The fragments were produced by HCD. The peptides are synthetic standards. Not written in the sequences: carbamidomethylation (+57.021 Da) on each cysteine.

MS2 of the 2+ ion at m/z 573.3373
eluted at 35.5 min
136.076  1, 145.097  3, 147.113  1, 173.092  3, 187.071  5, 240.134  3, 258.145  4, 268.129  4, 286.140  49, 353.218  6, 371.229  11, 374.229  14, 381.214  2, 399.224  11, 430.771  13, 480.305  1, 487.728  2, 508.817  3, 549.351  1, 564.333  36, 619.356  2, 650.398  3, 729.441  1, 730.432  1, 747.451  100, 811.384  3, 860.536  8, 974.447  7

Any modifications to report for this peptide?
No, none.

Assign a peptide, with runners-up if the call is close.
EGVIPTFRVK [confident]

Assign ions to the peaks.
y6+ at 747.45 | b3+ at 286.14 | p-H2O++ at 564.33 | y6++ at 374.23 | y7++ at 430.77 | a4+ at 371.23 | b4+ at 399.22 | y7+ at 860.54 | b2+ at 187.07 | b3-H2O+ at 268.13 | a3+ at 258.15 | y9++ at 508.82 | y5+ at 650.40 | b4-H2O+ at 381.21 | y6-H2O+ at 729.44 | y8++ at 480.31 | y4+ at 549.35 | y1+ at 147.11 | y6-NH3+ at 730.43

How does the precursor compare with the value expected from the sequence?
-0.3 ppm, based on a calculated m/z of 573.3375.

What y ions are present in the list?
y1, y4, y5, y6, y7, y8 and y9.

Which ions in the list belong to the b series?
b2, b3 and b4.